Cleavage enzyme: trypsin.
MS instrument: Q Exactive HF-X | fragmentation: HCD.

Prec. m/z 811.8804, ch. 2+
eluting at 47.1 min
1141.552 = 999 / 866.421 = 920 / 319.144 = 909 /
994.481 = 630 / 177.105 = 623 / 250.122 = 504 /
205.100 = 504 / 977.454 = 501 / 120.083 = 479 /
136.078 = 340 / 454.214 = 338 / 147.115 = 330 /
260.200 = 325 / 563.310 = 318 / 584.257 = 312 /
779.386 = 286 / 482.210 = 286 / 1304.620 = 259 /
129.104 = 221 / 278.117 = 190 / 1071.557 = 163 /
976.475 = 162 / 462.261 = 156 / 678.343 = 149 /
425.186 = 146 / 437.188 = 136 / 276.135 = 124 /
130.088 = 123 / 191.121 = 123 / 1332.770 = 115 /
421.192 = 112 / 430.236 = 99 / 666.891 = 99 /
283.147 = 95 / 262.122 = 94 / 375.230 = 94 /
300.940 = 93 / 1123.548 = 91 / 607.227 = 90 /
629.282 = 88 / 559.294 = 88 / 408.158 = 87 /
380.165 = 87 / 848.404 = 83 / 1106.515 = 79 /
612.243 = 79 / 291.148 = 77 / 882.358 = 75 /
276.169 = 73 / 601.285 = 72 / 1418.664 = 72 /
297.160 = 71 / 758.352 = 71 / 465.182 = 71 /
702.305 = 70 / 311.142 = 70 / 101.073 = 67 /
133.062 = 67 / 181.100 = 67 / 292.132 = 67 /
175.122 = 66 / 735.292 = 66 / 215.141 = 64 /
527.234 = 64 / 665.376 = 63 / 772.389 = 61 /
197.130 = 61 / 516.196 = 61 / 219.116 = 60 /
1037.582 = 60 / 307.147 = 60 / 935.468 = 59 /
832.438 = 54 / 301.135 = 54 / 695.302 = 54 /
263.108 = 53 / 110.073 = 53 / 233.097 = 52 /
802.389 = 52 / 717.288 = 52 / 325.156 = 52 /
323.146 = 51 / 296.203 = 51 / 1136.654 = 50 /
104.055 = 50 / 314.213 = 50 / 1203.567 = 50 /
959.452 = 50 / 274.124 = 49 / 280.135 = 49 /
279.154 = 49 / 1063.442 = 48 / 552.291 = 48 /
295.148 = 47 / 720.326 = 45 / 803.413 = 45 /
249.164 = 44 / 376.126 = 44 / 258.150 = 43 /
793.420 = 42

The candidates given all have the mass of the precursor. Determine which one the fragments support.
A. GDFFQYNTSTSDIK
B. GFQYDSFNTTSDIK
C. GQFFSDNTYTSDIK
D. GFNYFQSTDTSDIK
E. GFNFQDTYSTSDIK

Final answer: D, GFNYFQSTDTSDIK. Looking at matched b and y ions, we get 5 for A, 7 for B, 5 for C, 16 for D and 9 for E.

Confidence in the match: firm, 99%
Fragment ions:
y1	147.115
y2	260.200
y3	375.230
y4	462.261
y5	563.310
y6	678.343
y7	779.386
y8	866.421
y9	994.481
y10	1141.552
y11	1304.620
y12	1418.664
b2	205.100
b3	319.144
b4	482.210
b5	629.282
y1-H2O	129.104
y1-NH3	130.088
y8-H2O	848.404
y9-H2O	976.475
y9-NH3	977.454
y10-H2O	1123.548
b3-H2O	301.135
b4-NH3	465.182
a2	177.105
a3	291.148
a4	454.214
a5	601.285
int(NY-CO)	250.122
int(FN)	262.122
int(NY)	278.117
int(YF-CO)	283.147
int(YF)	311.142
int(FNY)	425.186
imm. Q	101.073
imm. F	120.083
imm. Y	136.078